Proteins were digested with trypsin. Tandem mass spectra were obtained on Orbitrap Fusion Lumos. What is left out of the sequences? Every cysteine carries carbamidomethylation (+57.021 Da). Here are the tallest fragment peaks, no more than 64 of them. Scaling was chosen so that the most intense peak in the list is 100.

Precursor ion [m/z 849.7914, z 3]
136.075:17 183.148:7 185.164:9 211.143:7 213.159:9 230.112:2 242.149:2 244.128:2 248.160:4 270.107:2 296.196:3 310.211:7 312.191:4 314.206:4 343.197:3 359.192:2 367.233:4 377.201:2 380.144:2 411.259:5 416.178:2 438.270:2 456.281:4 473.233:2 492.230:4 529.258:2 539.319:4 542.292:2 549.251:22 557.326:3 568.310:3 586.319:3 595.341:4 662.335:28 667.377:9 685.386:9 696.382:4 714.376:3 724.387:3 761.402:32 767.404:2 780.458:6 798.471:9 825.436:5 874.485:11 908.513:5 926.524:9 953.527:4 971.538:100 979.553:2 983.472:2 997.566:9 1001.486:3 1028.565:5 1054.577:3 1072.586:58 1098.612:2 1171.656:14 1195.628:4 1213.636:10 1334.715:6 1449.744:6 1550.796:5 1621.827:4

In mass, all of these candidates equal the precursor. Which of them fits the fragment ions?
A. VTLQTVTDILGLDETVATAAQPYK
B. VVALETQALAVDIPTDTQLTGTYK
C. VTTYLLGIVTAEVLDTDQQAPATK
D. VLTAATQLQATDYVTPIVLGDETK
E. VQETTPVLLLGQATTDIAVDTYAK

The answer is D, VLTAATQLQATDYVTPIVLGDETK. The b and y ion matches total 2 for A, 0 for B, 1 for C, 24 for D and 1 for E.

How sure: 0.99
Fragment assignments: 971.538: y9 | 1072.586: y10 | 761.402: y7 | 662.335: y6 | 549.251: y5 | 136.075: Imm-Y | 1171.656: y11 | 874.485: y8 | 1213.636: b12 | 798.471: b8 | 997.566: b10 | 926.524: b9 | 185.164: a2 | 667.377: b7-18 | 685.386: b7 | 213.159: b2 | 183.148: internal-PI-28 | 211.143: internal-PI | 310.211: internal-PIV | 780.458: b8-18 | 1334.715: y12 | 1449.744: y13 | 908.513: b9-18 | 1550.796: y14 | 411.259: internal-VTPI | 595.341: internal-PIVLGD | 248.160: y2 | 456.281: b5 | 539.319: b6-18 | 314.206: b3 | 367.233: b4-18 | 953.527: y9-18 | 492.230: y4 | 312.191: internal-TPI | 1195.628: b12-18 | 1621.827: y15 | 343.197: internal-TQL | 1054.577: y10-18 | 296.196: b3-18 | 557.326: b6 | 979.553: b10-18 | 438.270: b5-18 | 359.192: y3-18 | 242.149: internal-QL | 244.128: internal-TAA | 380.144: internal-TDY | 416.178: internal-QATD | 230.112: internal-TQ | 1098.612: b11 | 377.201: y3